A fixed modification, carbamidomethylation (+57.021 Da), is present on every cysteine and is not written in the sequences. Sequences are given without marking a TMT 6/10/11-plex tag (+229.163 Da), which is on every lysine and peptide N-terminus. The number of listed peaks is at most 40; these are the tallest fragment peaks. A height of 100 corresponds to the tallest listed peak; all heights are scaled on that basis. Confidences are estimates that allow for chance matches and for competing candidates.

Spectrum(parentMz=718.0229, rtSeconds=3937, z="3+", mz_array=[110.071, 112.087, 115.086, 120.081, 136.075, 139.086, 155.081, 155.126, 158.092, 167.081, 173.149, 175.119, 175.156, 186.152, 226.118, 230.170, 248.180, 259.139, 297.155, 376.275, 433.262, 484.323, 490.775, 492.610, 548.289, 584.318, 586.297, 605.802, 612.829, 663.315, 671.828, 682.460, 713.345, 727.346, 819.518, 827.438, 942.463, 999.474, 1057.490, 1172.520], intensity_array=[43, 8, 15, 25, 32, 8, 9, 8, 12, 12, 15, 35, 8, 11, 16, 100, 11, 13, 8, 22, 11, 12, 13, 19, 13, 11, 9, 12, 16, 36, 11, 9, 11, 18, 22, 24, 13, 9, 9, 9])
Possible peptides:
1. YKDDDDDQLFYTR (prob. 99%)
Mods: only the fixed ones; Elemental formula: C90[13C]8H144N20[15N]2O32; Calculated monoisotopic mass: 2151.0526 Da; Bonds covered: 8 of 12; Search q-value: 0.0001; Protein match: Multifunctional procollagen lysine hydroxylase and glycosyltransferase LH3 (PLOD3, O60568); Location: 185-197; Organism: Homo sapiens; Observed mass: 2151.047 Da; Residues the ladder does not order: Y1-D3, F10-T12
Interpreted peaks:
112.087 → Imm-R-NH3
120.081 → Imm-F
136.075 → Imm-Y
158.092 → y(1)-NH3
175.119 → y(1)
230.170 → tag ion
259.139 → y(2)-NH3
433.262 → b(3)^2+
490.775 → b(4)^2+
548.289 → b(5)^2+
586.297 → y(4)
605.802 → b(6)^2+
663.315 → b(7)^2+
727.346 → b(8)^2+
827.438 → y(6)
942.463 → y(7)
1057.490 → y(8)
1172.520 → y(9)

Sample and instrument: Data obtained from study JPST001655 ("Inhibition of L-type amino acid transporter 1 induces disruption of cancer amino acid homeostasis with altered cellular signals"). Biological source: Homo sapiens. Recorded for this sample: material: biliary tract cancer cells; strain: KKU-100; time: 15 min; extract: Fe(III)-IMAC phosphopeptide enrichment. Protease: trypsin. The mass spectrometer was Q Exactive.